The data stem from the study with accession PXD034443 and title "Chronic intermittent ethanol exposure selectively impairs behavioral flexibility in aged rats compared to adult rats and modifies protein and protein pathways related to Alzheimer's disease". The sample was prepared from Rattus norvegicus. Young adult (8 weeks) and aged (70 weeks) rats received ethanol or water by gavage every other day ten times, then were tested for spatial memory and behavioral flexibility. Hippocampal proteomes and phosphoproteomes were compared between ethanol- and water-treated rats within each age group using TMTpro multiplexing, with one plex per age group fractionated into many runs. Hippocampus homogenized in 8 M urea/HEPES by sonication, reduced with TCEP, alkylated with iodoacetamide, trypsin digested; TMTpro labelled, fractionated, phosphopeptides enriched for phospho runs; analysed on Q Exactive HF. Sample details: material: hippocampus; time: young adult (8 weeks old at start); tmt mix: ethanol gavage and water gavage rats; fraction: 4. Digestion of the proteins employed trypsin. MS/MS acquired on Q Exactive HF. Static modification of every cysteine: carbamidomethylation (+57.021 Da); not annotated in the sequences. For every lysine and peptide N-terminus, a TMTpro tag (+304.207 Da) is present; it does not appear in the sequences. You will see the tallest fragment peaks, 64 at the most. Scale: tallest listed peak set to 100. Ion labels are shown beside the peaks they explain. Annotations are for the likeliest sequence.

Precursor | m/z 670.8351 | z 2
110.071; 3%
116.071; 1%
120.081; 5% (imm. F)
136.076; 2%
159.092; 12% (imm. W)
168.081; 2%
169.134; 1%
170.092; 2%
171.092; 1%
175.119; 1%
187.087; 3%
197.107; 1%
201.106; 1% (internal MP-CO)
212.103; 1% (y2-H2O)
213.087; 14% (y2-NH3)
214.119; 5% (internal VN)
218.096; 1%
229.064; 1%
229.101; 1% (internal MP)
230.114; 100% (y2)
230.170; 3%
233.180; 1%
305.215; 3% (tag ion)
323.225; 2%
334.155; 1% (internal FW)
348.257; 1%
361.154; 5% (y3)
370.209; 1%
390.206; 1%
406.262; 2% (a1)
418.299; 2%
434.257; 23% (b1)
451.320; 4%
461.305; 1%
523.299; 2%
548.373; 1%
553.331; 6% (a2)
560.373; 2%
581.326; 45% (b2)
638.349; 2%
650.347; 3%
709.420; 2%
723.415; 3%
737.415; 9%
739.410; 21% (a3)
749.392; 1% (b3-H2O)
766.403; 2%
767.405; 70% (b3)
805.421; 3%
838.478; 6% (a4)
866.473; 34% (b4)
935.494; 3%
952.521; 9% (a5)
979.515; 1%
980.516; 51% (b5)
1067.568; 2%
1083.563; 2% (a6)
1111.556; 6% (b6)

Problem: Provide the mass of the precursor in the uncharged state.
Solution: 1339.656 Da. Working: subtract the proton mass 1.00728 from the m/z, then multiply by 2.

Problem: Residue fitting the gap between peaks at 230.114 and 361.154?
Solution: Peak-to-peak difference 131.040; matches methionine (M), residue mass 131.040.

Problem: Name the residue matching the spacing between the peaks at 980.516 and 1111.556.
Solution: The gap comes to 131.040. The residue that fits is methionine (M), residue mass 131.040.

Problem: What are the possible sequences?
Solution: EFWVNMPN (confidence 98%)

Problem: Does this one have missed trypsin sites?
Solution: None present.

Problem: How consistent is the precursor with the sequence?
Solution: The calculated m/z equals 670.8351; accordingly, the error equals +0.1 ppm.

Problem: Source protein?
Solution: SH3-containing GRB2-like protein 3-interacting protein 1 (Sgip1, P0DJJ3), residues 643 to 650 (other genes whose proteins hold it: 1).

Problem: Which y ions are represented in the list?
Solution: y2 and y3.